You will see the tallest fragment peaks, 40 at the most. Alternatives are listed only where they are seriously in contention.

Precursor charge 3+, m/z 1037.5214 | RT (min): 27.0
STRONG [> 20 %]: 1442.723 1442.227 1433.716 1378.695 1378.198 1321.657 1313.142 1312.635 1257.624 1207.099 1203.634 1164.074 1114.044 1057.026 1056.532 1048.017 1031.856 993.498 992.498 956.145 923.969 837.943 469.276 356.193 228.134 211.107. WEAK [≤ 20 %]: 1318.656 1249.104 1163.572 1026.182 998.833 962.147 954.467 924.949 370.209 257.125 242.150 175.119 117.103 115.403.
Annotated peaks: 175.119 y1, 1203.634 y10, 1318.656 y11, 837.943 y14++, 923.969 y16++, 992.498 y17++, 1056.532 y18++, 1114.044 y19++, 1163.572 y20++, 1207.099 y21++, 1257.624 y22++, 1378.198 y24++, 1442.227 y25++, 228.134 b2, 356.193 b3, 469.276 b4, 1321.657 b12, 954.467 b17++, 1048.017 y18-NH3++, 1249.104 y22-NH3++, 1312.635 y23-H2O++, 1313.142 y23-NH3++, 1433.716 y25-NH3++, 211.107 b2-NH3, 1031.856 precursor-NH3+++, 242.150 int QL, 257.125 int QQ, 370.209 int QQL, 1057.026 y18++ 13C, 1164.074 y20++ 13C, 1378.695 y24++ 13C, 1442.723 y25++ 13C
Likeliest peptide: VQQLQTSVDQHGDSLRN[Deamidated]TKNEISELNR, strong / VQQLQTSVDQHGDSLRNTKN[Deamidated]EISELNR, very weak / VQQLQTSVDQHGDSLRNTKNEISELN[Deamidated]R, very weak
The doubt is over which residue is modified.
Molecular formula: C127H212N42O49 | Calculated mass: 3109.5388 Da | Intensity explained: 89% | Cleavages seen: 15 of 26 | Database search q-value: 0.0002 | Protein match: KRT4 protein (KRT4, A4IFP2) | Protein positions: 344-370 | Organism: Bos taurus | Residues the ladder does not order: V1-Q2, S14-R16, T18-N26

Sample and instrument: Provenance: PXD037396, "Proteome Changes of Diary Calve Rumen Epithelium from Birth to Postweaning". Sample origin: Bos taurus. The sample: strain: Holstein; material: rumen epithelium. Enzyme used for proteolysis: trypsin. How were the spectra acquired? On Q Exactive HF, using HCD.